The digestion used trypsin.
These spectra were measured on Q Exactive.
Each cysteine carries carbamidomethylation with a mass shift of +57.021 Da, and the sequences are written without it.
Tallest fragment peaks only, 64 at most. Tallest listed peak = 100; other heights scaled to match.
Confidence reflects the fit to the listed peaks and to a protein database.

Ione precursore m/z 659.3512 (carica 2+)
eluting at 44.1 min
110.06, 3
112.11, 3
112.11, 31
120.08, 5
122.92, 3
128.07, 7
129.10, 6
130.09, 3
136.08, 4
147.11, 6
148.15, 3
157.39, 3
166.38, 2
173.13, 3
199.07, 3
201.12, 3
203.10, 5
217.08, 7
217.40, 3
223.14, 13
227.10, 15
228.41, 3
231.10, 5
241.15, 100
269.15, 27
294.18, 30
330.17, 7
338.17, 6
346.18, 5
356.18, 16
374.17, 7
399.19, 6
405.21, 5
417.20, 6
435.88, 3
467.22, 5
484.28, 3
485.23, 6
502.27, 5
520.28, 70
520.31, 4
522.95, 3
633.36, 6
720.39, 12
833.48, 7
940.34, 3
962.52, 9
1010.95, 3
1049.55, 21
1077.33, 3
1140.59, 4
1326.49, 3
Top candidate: [+26.0157]-ELSELSLPEFK, probable
Mods: an acetaldehyde adduct on the N-terminus | Intensity explained: 77% | Bond coverage: 8 of 10 | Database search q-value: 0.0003 | Observed mass: 1316.688 Da
Labelled peaks:
241.15 → a(2)
520.28 → y(4)
294.18 → y(2)
269.15 → b(2)
1049.55 → y(9)
356.18 → b(3)
227.10 → internal-PE
720.39 → y(6)
962.52 → y(8)
330.17 → internal-LSE
833.48 → y(7)
217.08 → internal-SE
128.07 → a(1)
374.17 → internal-PEF
147.11 → y(1)
129.10 → y(1)-H2O
633.36 → y(5)
485.23 → b(4)
338.17 → b(3)-H2O
417.20 → internal-SELS
467.22 → b(4)-H2O
405.21 → y(3)-H2O
502.27 → y(4)-H2O
120.08 → Imm-F
130.09 → y(1)-NH3
201.12 → internal-LS
199.07 → internal-SE-H2O
173.13 → internal-LS-CO